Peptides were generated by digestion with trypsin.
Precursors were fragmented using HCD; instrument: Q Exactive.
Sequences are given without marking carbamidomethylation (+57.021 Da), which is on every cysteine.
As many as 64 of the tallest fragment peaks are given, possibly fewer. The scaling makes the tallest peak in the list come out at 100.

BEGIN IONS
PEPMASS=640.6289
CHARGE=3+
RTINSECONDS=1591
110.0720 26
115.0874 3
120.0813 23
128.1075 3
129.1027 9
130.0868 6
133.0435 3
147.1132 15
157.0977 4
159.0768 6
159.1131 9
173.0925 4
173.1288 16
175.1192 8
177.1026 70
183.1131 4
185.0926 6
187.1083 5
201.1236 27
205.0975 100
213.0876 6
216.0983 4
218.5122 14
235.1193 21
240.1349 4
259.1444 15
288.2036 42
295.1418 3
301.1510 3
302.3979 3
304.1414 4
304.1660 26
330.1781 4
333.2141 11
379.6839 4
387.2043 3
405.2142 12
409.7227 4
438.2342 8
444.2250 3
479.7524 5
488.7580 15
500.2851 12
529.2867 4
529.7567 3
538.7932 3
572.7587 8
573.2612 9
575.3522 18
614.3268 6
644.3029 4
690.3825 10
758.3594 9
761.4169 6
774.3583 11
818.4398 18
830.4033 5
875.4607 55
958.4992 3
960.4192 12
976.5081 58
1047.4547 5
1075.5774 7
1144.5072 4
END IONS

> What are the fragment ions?
mz,ion
175.12,y1
288.20,y2
500.29,y4
614.33,y5
774.36,y6
960.42,y8
1047.45,y9
1144.51,y10
572.76,y10++
235.12,b2
304.14,b3-H2O
758.36,b6-H2O
379.68,b6-H2O++
110.07,immonium H
133.04,immonium C(cam)
573.26,y10++ 13C

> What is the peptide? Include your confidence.
HPSK(+114.04)PDPSGECNPDLR (confidence 99%)

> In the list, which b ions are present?
b2.

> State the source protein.
Histone-binding protein RBBP4 (RBBP4, Q09028), residues 157 to 172.